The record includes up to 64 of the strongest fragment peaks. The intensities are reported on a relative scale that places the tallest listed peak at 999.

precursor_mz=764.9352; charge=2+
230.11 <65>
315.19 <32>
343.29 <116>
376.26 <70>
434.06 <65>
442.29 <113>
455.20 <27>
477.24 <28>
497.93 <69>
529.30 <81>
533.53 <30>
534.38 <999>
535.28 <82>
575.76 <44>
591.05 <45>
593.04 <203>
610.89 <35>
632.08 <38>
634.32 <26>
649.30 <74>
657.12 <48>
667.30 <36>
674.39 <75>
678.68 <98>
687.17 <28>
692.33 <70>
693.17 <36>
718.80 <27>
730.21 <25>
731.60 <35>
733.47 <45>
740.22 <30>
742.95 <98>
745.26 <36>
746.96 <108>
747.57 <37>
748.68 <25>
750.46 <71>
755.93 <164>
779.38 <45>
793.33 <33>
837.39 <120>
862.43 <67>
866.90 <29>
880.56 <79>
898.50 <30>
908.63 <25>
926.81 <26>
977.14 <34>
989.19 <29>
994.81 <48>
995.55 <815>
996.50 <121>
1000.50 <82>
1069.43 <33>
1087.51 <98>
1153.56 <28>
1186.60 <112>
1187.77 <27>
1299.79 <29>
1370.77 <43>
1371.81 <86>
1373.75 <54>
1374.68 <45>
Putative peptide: (tmt)-LVSYSTN(deam)GTK(tmt) [almost certain, 98%]
Molecular formula: C62[13C]8H115N13[15N]2O22
Share of listed intensity explained: 67%
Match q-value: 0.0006
Taxon: Homo sapiens
Stretches of unproven order: none
Assigned peaks:
230.11 <65> "?"
315.19 <32> "a1+"
343.29 <116> "b1+"
376.26 <70> "y1+"
434.06 <65> "?"
442.29 <113> "b2+"
455.20 <27> "?"
477.24 <28> "y2+"
497.93 <69> "?"
529.30 <81> "b3+"
533.53 <30> "?"
534.38 <999> "y3+"
535.28 <82> "y3+ 13C"
575.76 <44> "?"
591.05 <45> "?"
593.04 <203> "?"
610.89 <35> "?"
632.08 <38> "?"
634.32 <26> "?"
649.30 <74> "y4+"
657.12 <48> "?"
667.30 <36> "?"
674.39 <75> "b4-H2O+"
678.68 <98> "?"
687.17 <28> "?"
692.33 <70> "b4+"
693.17 <36> "b4+ 13C"
718.80 <27> "?"
730.21 <25> "?"
731.60 <35> "?"
733.47 <45> "y5-NH3+"
740.22 <30> "?"
742.95 <98> "?"
745.26 <36> "?"
746.96 <108> "?"
747.57 <37> "?"
748.68 <25> "?"
750.46 <71> "y5+"
755.93 <164> "precursor-H2O++"
779.38 <45> "b5+"
793.33 <33> "?"
837.39 <120> "y6+"
862.43 <67> "b6-H2O+"
866.90 <29> "?"
880.56 <79> "b6+"
898.50 <30> "?"
908.63 <25> "?"
926.81 <26> "?"
977.14 <34> "?"
989.19 <29> "?"
994.81 <48> "?"
995.55 <815> "b7+"
996.50 <121> "b7+ 13C"
1000.50 <82> "y7+"
1069.43 <33> "y8-H2O+"
1087.51 <98> "y8+"
1153.56 <28> "b9+"
1186.60 <112> "y9+"
1187.77 <27> "y9+ 13C"
1299.79 <29> "?"
1370.77 <43> "?"
1371.81 <86> "?"
1373.75 <54> "?"
1374.68 <45> "?"

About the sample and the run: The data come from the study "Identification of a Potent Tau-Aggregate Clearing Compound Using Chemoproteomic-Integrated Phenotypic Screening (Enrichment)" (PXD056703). The sample was taken from Homo sapiens. Live SH-SY5Y cells treated with probe (5 µM) ± competitor (25 µM) 30 min; lysis, CuAAC click to biotin-azide, MeOH/CHCl3 precipitation, reduction/alkylation, streptavidin enrichment, on-bead trypsin digestion, TMT labelling, fractionation; Orbitrap Fusion Lumos. Conditions of this sample: strain: SH-SY5Y; material: cell lysate; extract: streptavidin enrichment of probe-labelled proteins. Digestion of the proteins employed trypsin. For these measurements the instrument was Orbitrap Fusion Lumos and fragmentation was done by CID. Fragment masses are of low resolution, good to about 0.5 m/z.